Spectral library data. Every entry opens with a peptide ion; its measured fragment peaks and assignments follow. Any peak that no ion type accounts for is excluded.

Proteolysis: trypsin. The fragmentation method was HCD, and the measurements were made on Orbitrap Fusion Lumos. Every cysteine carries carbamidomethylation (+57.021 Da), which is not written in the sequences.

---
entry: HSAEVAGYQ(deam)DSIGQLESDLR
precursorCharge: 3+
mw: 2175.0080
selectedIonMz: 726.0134
peaks:
  136.076: 465  # imm Y
  175.119: 290  # y1
  225.099: 75  # b2
  288.203: 516  # y2
  425.178: 109  # b4
  490.263: 174  # y4
  524.247: 182  # b5
  595.284: 186  # b6
  619.306: 264  # y5
  652.305: 406  # b7
  732.391: 278  # y6
  815.369: 302  # b8
  860.449: 114  # y7
  900.444: 100  # y8-NH3
  917.470: 1000  # y8
  944.412: 106  # b9
  1030.556: 114  # y9
  1059.439: 119  # b10
  1128.458: 257  # b11-H2O
  1146.471: 177  # b11
  1232.608: 78  # y11
Reliability: 99%